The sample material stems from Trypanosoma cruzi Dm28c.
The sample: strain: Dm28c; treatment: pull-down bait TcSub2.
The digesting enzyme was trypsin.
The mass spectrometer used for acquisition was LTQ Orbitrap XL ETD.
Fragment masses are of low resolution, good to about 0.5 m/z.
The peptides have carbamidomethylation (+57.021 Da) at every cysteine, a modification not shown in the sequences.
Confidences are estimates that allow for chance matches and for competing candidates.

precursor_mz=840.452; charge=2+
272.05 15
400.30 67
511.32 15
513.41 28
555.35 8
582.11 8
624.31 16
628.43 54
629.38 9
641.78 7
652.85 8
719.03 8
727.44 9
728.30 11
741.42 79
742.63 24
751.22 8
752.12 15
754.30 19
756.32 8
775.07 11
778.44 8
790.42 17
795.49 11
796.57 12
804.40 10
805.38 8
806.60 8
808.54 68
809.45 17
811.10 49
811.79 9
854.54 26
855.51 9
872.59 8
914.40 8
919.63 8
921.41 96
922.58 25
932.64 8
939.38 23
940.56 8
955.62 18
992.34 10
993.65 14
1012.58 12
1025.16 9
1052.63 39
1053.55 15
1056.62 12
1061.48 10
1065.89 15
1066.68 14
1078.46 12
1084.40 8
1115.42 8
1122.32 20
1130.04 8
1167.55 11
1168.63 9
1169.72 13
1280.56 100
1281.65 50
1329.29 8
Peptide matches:
1) (pyro)-QAQEALTTILDIQPR | very strong
Molecular formula: C73H122N20O25
Calculated mass: 1678.8890 Da
Bonds covered: 8 of 14
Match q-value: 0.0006
Protein: Dynein heavy chain (TCDM_06634, V5AWC6)
Taxon: Trypanosoma cruzi
Precursor neutral mass: 1678.889 Da
Order not shown by the fragments: Q1-A5, Q13-R15
Fragment assignments:
mz,ion
1280.56,b12
921.41,b9-18
741.42,y6
400.30,y3
628.43,y5
1281.65,b12 iso1
1052.63,b10
513.41,y4
854.54,y7
922.58,b9-18 iso1
939.38,b9
955.62,y8
624.31,b6
1053.55,b10 iso1
511.32,b5
1169.72,y10
1056.62,y9
1167.55,b11
629.38,y5 iso1
1168.63,b11 iso1
855.51,y7 iso1
940.56,b9 iso1